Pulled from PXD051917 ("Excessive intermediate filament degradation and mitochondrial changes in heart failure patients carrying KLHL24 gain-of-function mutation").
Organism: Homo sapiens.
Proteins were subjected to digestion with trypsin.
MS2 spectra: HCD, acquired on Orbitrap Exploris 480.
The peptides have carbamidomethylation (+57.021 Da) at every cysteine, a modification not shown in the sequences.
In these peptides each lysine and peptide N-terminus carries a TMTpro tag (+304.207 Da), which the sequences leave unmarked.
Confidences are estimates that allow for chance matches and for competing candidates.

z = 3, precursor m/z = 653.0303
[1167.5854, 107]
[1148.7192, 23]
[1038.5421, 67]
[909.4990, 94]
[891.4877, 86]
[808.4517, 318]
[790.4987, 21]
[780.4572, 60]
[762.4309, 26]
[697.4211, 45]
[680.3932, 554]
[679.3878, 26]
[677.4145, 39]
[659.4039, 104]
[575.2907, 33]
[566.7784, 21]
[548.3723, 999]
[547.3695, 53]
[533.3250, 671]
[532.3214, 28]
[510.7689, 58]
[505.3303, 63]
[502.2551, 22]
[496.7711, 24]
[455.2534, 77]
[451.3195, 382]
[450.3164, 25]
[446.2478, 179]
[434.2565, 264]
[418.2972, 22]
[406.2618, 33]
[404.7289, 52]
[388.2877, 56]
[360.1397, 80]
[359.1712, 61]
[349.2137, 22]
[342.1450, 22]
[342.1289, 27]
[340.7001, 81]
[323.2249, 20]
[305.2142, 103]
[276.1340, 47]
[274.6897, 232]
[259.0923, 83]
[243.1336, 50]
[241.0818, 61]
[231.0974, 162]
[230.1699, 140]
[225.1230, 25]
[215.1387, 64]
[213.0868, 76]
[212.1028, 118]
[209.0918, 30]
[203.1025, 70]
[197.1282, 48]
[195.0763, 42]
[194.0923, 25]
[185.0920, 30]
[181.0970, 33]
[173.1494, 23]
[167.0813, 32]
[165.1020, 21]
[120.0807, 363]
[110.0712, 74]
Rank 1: EVFQTEELEPK
Match confidence: confident, 99%
Modified residues: only the fixed ones
Monoisotopic mass: 1956.0701 Da
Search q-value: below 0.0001
Protein: Isoform 6 of Titin (TTN, Q8WZ42-6)
Protein positions: 4122-4132
Neutral mass: 1956.069 Da
Order taken from the database: none
Ions assigned:
mz,ion
120.0807,immonium F
203.1025,int. TE-CO
213.0868,int. TE-H2O
215.1387,int. EL-CO
225.1230,int. EL-H2O
231.0974,int. TE
241.0818,int. EE-H2O
243.1336,int. EL
259.0923,int. EE
274.6897,y(2)++
276.1340,int. FQ
305.2142,tag ion
342.1289,int. TEE-H2O
360.1397,int. TEE
406.2618,a(1)
434.2565,b(1)
451.3195,y(1)
505.3303,a(2)
533.3250,b(2)
548.3723,y(2)
659.4039,y(3)-H2O
677.4145,y(3)
680.3932,b(3)
780.4572,a(4)
790.4987,y(4)
808.4517,b(4)
891.4877,b(5)-H2O
909.4990,b(5)
1038.5421,b(6)
1167.5854,b(7)